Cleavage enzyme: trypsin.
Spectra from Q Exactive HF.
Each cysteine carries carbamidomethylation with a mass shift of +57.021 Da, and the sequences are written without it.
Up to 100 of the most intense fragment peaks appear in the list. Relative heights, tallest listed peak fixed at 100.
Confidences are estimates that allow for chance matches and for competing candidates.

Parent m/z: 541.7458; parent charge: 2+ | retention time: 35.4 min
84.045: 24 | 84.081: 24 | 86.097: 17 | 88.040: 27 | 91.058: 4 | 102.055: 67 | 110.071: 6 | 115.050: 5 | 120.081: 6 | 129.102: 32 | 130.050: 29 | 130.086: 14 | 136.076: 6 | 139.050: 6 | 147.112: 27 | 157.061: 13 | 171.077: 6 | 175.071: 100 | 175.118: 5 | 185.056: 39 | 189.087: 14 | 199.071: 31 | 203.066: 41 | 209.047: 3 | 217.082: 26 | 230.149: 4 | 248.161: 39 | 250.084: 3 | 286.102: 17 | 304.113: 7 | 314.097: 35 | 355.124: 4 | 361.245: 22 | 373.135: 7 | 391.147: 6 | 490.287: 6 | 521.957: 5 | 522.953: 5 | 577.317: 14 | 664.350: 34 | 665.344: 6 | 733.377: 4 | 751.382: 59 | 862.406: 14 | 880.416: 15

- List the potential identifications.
  DSESSSELTK 99%

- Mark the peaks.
  imm. E-H2O	84.045
imm. K-NH3	84.081
imm. L/I	86.097
a1	88.040
imm. E	102.055
y1-H2O	129.102
y1-NH3	130.086
y1	147.112
a2	175.071
b2-H2O	185.056
internal SE-CO	189.087
internal SE-H2O	199.071
b2	203.066
internal SE	217.082
y2-H2O	230.149
y2	248.161
a3	304.113
b3-H2O	314.097
y3	361.245
internal SESS	391.147
y4	490.287
y5	577.317
y6	664.350
y7-H2O	733.377
y7	751.382
y8-H2O	862.406
y8	880.416

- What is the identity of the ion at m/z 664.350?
  m/z: 664.350 | Ion: y6 | Description: the last 6 residues (SSELTK), charge 1+

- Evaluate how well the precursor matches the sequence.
  The calculated value is m/z 541.7460, and the resulting error is -0.4 ppm.

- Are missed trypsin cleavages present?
  Zero.